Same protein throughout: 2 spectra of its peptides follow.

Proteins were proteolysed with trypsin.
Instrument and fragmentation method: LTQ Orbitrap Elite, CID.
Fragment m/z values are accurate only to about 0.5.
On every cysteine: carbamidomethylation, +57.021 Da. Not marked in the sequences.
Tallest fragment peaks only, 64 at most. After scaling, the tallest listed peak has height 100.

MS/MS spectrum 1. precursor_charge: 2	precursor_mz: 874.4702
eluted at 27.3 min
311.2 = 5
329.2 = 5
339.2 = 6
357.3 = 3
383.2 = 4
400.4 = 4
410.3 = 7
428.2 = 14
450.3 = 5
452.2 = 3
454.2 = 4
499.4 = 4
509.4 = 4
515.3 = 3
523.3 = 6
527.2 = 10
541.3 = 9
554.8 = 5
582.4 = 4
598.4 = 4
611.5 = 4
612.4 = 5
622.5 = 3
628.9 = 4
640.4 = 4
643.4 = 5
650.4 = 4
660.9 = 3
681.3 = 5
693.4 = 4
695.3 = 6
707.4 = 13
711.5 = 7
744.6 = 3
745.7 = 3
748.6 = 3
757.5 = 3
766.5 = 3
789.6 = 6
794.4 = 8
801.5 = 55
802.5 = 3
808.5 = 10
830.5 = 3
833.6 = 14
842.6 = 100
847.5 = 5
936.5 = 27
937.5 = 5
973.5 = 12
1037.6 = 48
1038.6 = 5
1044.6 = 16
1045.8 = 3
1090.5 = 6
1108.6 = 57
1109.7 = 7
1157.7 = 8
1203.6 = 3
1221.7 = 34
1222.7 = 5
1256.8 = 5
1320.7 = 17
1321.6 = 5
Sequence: VASAVVIATAGTGAEM[+15.9949]KR
Estimated confidence: near certain, 99%
Assigned peaks: 311.2 (b4-H2O+); 329.2 (b4+); 400.4 (a5+); 410.3 (b5-H2O+); 428.2 (b5+); 450.3 (y3+); 499.4 (a6+); 509.4 (b6-H2O+); 527.2 (b6+); 554.8 (y11++); 612.4 (a7+); 622.5 (b7-H2O+); 640.4 (b7+); 650.4 (y5+); 660.9 (y13++); 693.4 (b8-H2O+); 707.4 (y6+); 711.5 (b8+); 789.6 (y16++); 794.4 (b9-H2O+); 808.5 (y7+); 847.5 (y8-H2O+); 936.5 (y9+); 937.5 (y9+ M+1); 1037.6 (y10+); 1038.6 (y10+ M+1); 1090.5 (y11-H2O+); 1108.6 (y11+); 1109.7 (y11+ M+1); 1203.6 (y12-H2O+); 1221.7 (y12+); 1222.7 (y12+ M+1); 1320.7 (y13+); 1321.6 (y13+ M+1)

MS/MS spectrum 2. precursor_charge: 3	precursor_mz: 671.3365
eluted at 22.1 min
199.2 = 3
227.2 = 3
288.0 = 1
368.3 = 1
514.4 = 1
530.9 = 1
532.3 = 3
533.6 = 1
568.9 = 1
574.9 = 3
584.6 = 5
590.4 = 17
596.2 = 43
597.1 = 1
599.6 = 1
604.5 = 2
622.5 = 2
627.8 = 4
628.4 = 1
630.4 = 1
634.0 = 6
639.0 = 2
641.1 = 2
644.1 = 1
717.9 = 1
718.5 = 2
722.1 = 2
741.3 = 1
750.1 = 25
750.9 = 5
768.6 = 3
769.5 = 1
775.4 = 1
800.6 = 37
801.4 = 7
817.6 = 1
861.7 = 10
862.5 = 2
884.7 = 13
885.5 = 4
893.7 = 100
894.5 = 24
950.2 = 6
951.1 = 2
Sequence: ILWTGM[+15.9949]PHGLDKDQTQR
Estimated confidence: near certain, 99%
Assigned peaks: 199.2 (a2+); 227.2 (b2+); 532.3 (y4+); 590.4 (y10-H2O++ or y15-NH3+++); 596.2 (y15+++); 634.0 (y16+++); 639.0 (y11-H2O++); 718.5 (b6+); 750.1 (y13++); 800.6 (y14++); 884.7 (y15-H2O++); 893.7 (y15++); 950.2 (y16++)

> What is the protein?
Lipoprotein (MXAN_2710, Q1D8U6, Myxococcus xanthus).

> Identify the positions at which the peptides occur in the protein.
VASAVVIATAGTGAEMKR (119-136), ILWTGMPHGLDKDQTQR (390-406).

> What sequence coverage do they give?
They cover 7% of the protein, 35 of its 531 residues.